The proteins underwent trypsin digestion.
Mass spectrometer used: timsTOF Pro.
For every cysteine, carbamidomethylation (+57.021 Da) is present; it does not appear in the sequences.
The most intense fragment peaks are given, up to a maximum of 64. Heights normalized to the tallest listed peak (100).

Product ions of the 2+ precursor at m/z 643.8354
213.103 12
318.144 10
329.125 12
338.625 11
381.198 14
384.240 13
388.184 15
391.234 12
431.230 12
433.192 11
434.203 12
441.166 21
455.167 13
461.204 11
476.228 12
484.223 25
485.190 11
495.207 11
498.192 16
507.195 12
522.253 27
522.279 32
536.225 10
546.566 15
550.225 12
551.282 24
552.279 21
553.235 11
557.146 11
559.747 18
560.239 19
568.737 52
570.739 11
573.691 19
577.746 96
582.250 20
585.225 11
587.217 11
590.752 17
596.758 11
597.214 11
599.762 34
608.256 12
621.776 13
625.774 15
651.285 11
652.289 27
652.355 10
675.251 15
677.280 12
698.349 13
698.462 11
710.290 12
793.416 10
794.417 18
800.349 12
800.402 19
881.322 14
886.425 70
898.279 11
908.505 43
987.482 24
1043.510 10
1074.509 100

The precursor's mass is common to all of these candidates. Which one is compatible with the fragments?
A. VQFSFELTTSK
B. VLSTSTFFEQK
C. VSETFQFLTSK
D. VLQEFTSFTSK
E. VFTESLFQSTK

The peptide is VLSTSTFFEQK (B). Matched b and y fragment ions: 0 for A, 5 for B, 0 for C, 1 for D and 0 for E.

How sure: confident, 99%
Peak labels:
y4: 551.282
y5: 698.349
y7: 886.425
y8: 987.482
y9: 1074.509